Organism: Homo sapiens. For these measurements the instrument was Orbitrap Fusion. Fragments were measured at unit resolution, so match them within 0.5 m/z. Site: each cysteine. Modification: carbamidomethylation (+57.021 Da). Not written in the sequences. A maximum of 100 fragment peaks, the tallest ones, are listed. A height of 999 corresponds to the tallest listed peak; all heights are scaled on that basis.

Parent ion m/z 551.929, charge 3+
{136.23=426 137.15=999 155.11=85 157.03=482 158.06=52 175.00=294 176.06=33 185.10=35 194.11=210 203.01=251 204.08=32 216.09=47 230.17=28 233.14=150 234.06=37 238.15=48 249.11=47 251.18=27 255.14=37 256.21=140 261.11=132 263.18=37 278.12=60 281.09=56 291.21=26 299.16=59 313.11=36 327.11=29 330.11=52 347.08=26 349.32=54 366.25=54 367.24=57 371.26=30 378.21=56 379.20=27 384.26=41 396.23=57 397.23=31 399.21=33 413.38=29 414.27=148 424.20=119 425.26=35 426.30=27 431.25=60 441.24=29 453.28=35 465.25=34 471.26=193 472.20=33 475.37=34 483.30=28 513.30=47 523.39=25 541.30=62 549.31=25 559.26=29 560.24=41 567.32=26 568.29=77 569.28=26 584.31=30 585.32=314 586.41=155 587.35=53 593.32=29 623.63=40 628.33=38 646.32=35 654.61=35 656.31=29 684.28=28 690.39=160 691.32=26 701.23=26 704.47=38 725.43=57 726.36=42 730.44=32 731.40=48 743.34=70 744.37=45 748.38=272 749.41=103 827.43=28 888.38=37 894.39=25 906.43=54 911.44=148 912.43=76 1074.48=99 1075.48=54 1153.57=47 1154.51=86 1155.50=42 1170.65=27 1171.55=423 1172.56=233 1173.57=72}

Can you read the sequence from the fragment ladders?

Charge 3+ and m/z 551.929 put the neutral mass of the precursor at 1652.765 Da.

The y series is read from the C-terminus and starts from water plus a proton (19.018):
y(n) 155.11: +136.09 = an open gap
y(n) 256.21: +101.10 = T
y(n) 384.26: +128.05 = K/Q
y(n) 471.26: +87.00 = S
y(n) 585.32: +114.06 = N
y(n) 748.38: +163.06 = Y
y(n) 911.44: +163.06 = Y
y(n) 1074.48: +163.04 = Y
y(n) 1171.55: +97.07 = P
Step from the final y ion to the whole peptide (MH+): 482.22 = an open gap

The b series goes from the N-terminus, and its starting value is a proton (1.007):
b2 203.01: +202.00 = a gap that may be A + M, or D + S, or T + T (this step gives no order)
b4 347.08: +144.07 = a gap that may be G + S (this step gives no order)
b(n) 483.30: +136.22 = an open gap
b(n) 743.34: +260.04 = a gap that may be E + M, or F + L/I, or L/I + M(+15.99), or P + Y (this step gives no order)
b(n) 906.43: +163.09 = Y

Combined: <202.00><144.07><136.22>PYYYNS(K/Q)T<136.09>. These steps give only the mass of each gap.

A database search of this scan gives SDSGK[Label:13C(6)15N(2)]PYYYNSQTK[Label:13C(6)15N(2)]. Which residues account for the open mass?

202.00 = SD (calculated 202.059)
144.07 = SG (calculated 144.053)
136.22 = K[Label:13C(6)15N(2)] (calculated 136.109)
136.09 = K[Label:13C(6)15N(2)] (calculated 136.109)
Whole peptide: calculated 1652.765 Da, measured 1652.765.

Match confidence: 99%
Interpreted peaks: imm. Y = 136.23, y1-H2O = 137.15, y1 = 155.11, a2 = 175.00, b2 = 203.01, b5-H2O++ = 233.14, y2-H2O = 238.15, y2 = 256.21, b4 = 347.08, y3-H2O = 366.25, y3-NH3 = 367.24, y3 = 384.26, y4-H2O = 453.28, b5-H2O = 465.25, y4 = 471.26, y4 iso1 = 472.20, b5 = 483.30, y5-H2O = 567.32, y5-NH3 = 568.29, y5-NH3 iso1 = 569.28, y5 = 585.32, b7 = 743.34, y6 = 748.38, y6 iso1 = 749.41, b8 = 906.43, y7 = 911.44, y7 iso1 = 912.43, y8 = 1074.48, y8 iso1 = 1075.48, y9-NH3 = 1154.51, y9-NH3 iso1 = 1155.50, y9 = 1171.55, y9 iso1 = 1172.56